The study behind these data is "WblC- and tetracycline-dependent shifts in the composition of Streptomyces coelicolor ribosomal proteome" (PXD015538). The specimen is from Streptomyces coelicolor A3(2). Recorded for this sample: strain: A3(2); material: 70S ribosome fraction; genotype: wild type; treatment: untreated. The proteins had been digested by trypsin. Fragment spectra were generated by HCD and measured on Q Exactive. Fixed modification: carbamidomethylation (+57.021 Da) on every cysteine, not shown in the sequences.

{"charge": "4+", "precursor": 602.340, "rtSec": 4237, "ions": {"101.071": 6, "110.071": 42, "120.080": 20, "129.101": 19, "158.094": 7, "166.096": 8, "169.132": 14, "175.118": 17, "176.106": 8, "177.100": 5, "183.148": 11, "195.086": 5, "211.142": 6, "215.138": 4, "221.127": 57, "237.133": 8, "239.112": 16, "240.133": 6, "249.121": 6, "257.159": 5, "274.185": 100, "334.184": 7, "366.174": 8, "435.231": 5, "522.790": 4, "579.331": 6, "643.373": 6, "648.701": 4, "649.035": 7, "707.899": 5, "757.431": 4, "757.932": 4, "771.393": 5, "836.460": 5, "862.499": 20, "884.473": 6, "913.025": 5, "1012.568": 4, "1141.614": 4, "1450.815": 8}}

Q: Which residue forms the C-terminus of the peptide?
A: Arginine (R).

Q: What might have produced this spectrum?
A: {"TFPVHTPIVEKIELVTRGDVR": 0.99}

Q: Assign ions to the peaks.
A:
110.071	immonium H
120.080	immonium F
175.118	y(1)
183.148	int. PI-CO
211.142	int. PI
221.127	a(2)
237.133	int. VH
239.112	int. HT
249.121	b(2)
257.159	y(2)-NH3
274.185	y(2)
334.184	int. PVH
435.231	int. PVHT
522.790	y(9) 2+
579.331	y(10) 2+
643.373	y(11) 2+
707.899	y(12) 2+
757.431	y(13) 2+
757.932	y(13) 2+ iso1
862.499	y(15) 2+
913.025	y(16) 2+

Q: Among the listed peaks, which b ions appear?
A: b2.